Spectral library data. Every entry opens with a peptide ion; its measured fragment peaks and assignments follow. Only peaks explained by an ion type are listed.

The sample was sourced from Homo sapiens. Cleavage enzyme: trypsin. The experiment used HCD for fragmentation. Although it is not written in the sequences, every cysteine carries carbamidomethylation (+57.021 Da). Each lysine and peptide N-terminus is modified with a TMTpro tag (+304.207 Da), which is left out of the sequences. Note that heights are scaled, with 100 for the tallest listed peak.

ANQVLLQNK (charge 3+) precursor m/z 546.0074
199.1803,5 = LL-CO internal
227.1751,2 = LL internal
242.1498,4 = LQ internal
243.1084,3 = NQ internal
305.2155,17 = cleaved tag
348.2570,2 = a1+
376.2527,18 = b1+
451.3209,26 = y1+
462.3034,2 = a2+
490.2954,26 = b2+
548.3366,4 = y2-NH3+
565.3633,36 = y2+
590.3587,11 = a3+
601.3246,1 = b3-NH3+
618.3534,100 = b3+
675.4120,3 = y3-H2O+
676.3956,17 = y3-NH3+
689.4267,10 = a4+
693.4218,16 = y3+
700.3951,3 = b4-NH3+
717.4213,48 = b4+
789.4803,2 = y4-NH3+
802.5085,2 = a5+
806.5062,9 = y4+
830.5056,18 = b5+
831.5082,18 = b5+ M+1
919.5889,3 = y5+
920.5935,3 = y5+ M+1
Est. probability: 99%

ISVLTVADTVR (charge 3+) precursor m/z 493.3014
158.0922,8 = y1-NH3+
173.1282,36 = TV-CO internal
175.1186,36 = y1+
201.1233,16 = TV internal
257.1611,8 = y2-NH3+
274.1874,6 = y2+
288.1188,7 = ADT internal
305.2150,16 = cleaved tag
375.2344,49 = y3+
390.3041,12 = a1+
418.2992,42 = b1+
487.3209,32 = b2-H2O+
490.2605,30 = y4+
505.3310,90 = b2+
561.2972,91 = y5+
576.4045,23 = a3+
586.3888,27 = b3-H2O+
604.3991,100 = b3+
660.3655,41 = y6+
717.4835,28 = b4+
761.4128,55 = y7+
800.5190,23 = b5-H2O+
818.5317,8 = b5+
856.4835,7 = y8-H2O+
874.4942,7 = y8+
Est. probability: 99%

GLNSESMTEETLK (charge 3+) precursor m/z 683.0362
191.0842,5 = SM-CO internal
199.0711,7 = SE-H2O internal
203.1022,10 = TE-CO internal
213.0866,11 = TE-H2O internal
215.0845,8 = MT-H2O internal
217.0816,5 = SE internal
219.0797,4 = SM internal
231.0972,19 = TE internal
233.0947,5 = MT internal
241.0813,7 = EE-H2O internal
259.0919,5 = EE internal
302.1164,14 = SMT-H2O internal
305.2160,11 = cleaved tag
320.1274,4 = SMT internal
342.1289,6 = TEE-H2O internal
360.1392,5 = TEE internal
362.2376,8 = b1+
451.3215,100 = y1+
475.3218,17 = b2+
564.4058,40 = y2+
589.3638,35 = b3+
658.3849,8 = b4-H2O+
665.4524,28 = y3+
676.3957,22 = b4+
776.4860,7 = y4-H2O+
794.4955,13 = y4+
805.4376,43 = b5+
864.4771,5 = a6+
874.4589,28 = b6-H2O+
892.4703,39 = b6+
923.5376,6 = y5+
995.5163,5 = a7+
1005.5032,4 = b7-H2O+
1006.4887,5 = b7-NH3+
1023.5092,11 = b7+
1124.5597,4 = b8+
1125.5616,5 = b8+ M+1
Est. probability: 99%

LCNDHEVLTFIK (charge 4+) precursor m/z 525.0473
110.0713,23 = H immonium
120.0807,79 = F immonium
267.1090,2 = HE internal
282.7066,2 = y2++
305.2153,5 = cleaved tag
418.2994,5 = b1+
451.3206,82 = y1+
463.7279,2 = b5-H2O++
464.2231,1 = b5-NH3++
472.7328,32 = b5++
528.2484,4 = b6-H2O++
537.2537,100 = b6++
564.4047,19 = y2+
577.7819,2 = b7-H2O++
578.3303,2 = b2+
586.7878,47 = b7++
643.3301,9 = b8++
684.8480,28 = b9-H2O++
692.3740,2 = b3+
693.8529,1 = b9++
694.3923,2 = y9-H2O++
711.4695,3 = y3+
807.3986,24 = b4+
944.4593,3 = b5+
1073.4994,1 = b6+
Est. probability: 99%

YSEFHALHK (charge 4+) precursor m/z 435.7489
110.0711,100 = H immonium
120.0806,41 = F immonium
136.0754,27 = Y immonium
181.1080,4 = HA-CO internal
189.0870,2 = SE-CO internal
209.1029,11 = HA internal
217.0816,2 = SE internal
251.1497,2 = LH internal
257.1393,2 = FH-CO internal
285.1343,8 = FH internal
294.6931,15 = y2++
303.8579,4 = y5+++
305.2147,27 = cleaved tag
322.1872,6 = HAL internal
351.2357,2 = y3++
356.1711,7 = FHA internal
386.7539,5 = y4++
440.2832,9 = a1+
451.3200,36 = y1+
455.2830,8 = y5++
468.2779,24 = b1+
484.7435,12 = b5++
501.2061,2 = SEFH internal
520.2621,7 = b6++
527.3138,3 = a2+
528.8165,4 = y6++
537.2988,8 = b2-H2O+
555.3094,15 = b2+
588.3785,19 = y2+
636.8533,2 = y8++
656.3563,5 = a3+
666.3407,2 = b3-H2O+
684.3515,19 = b3+
701.4618,10 = y3+
772.4988,6 = y4+
803.4253,3 = a4+
831.4194,18 = b4+
Est. probability: 99%